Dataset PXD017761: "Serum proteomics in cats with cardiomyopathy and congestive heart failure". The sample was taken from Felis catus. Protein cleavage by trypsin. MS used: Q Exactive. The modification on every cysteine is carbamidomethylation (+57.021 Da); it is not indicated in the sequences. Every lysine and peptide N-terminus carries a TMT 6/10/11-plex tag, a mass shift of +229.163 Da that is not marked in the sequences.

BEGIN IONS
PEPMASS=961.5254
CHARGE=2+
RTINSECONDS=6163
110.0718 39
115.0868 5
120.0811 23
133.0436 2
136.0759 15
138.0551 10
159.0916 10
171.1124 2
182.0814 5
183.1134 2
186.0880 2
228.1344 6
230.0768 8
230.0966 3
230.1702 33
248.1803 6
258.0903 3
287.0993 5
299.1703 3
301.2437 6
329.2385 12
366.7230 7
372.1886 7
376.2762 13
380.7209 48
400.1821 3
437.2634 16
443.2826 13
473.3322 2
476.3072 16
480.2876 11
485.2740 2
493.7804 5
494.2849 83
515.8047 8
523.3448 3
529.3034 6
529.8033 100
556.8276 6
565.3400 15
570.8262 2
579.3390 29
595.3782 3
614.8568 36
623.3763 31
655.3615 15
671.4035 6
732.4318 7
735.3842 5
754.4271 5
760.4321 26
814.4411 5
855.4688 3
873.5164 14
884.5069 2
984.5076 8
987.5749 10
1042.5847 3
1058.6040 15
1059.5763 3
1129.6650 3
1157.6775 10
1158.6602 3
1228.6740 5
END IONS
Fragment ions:
| m/z | ion |
|---|---|
| 110.07 | H immonium |
| 614.86 | b9++ |
| 230.17 | whole tag |
| 623.38 | b3 |
| 579.34 | b8++ |
| 760.43 | b4 |
| 120.08 | F immonium |
| 476.31 | b2 |
| 136.08 | Y immonium |
| 1058.60 | b7 |
| 873.52 | b5 |
| 329.24 | b1 |
| 987.57 | b6 |
| 1157.68 | b8 |
| 230.08 | int. GDG |
| 301.24 | a1 |
| 671.40 | b10++ |
| 228.13 | int. GGL |
| 287.10 | int. GDGG |
| 182.08 | y1 |
| 814.44 | b14++ |
| 299.17 | int. LNA |
| 595.38 | a3 |
| 570.83 | b8-NH3++ |
Proposed sequence: VFFHLNAVALGDGGLY [secure]
Modifications: only the fixed ones
Precursor mass error: +3.2 ppm
Intensity explained: 44%
Bond coverage: 12 of 15
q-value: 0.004
Protein: Ig-like domain-containing protein (A1BG, A0ABI8APP3)
Protein positions: 266-281
Observed mass: 1921.036 Da
Cleavage: one end was not made by the enzyme
Residues whose order the peaks leave open: G11-G14